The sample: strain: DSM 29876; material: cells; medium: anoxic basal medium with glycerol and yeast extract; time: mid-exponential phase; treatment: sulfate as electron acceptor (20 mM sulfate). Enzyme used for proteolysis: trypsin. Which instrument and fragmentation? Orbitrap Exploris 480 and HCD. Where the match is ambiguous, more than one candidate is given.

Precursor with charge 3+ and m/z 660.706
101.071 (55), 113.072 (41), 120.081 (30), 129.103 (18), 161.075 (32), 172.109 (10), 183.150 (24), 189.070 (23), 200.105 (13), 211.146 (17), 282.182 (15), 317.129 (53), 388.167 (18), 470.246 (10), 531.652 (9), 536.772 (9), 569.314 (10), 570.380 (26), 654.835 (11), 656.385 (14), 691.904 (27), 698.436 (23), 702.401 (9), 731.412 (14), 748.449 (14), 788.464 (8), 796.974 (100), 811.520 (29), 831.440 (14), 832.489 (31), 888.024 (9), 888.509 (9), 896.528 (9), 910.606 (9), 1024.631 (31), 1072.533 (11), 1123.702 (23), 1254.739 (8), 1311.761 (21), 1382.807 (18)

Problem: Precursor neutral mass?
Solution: Neutral mass = 3 × (m/z − 1.00728) = 1979.096 Da.

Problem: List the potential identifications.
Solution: GMQAPLAGMVNVLQGPIRK (prob. 99%)

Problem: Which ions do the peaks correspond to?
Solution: 570.380: y5; 698.436: y6 +Q; 811.520: y7 +L; 1024.631: y9 +NV; 1123.702: y10 +V; 1254.739: y11 +M; 1311.761: y12 +G; 656.385: y12 2+; 1382.807: y13 +A; 691.904: y13 2+; 748.449: y14 2+ +L; 796.974: y15 2+ +P; 832.489: y16 2+ +A; 896.528: y17 2+ +Q; 189.070: b2 +GM; 317.129: b3 +Q; 388.167: b4 +A; 129.103: y1-H2O; 788.464: y15-NH3 2+; 161.075: a2; 172.109: internal QA-CO; 183.150: internal PL-CO; 200.105: internal QA; 211.146: internal PL; 282.182: internal APL; 470.246: internal PLAGM; 569.314: internal PLAGMV; 101.071: imm Q
Probable co-eluting peptide: TRSPFLEKYADLFPEDPMKEVK [z=4] - 702.401: b6; 731.412: y6; 831.440: b7; 1072.533: y9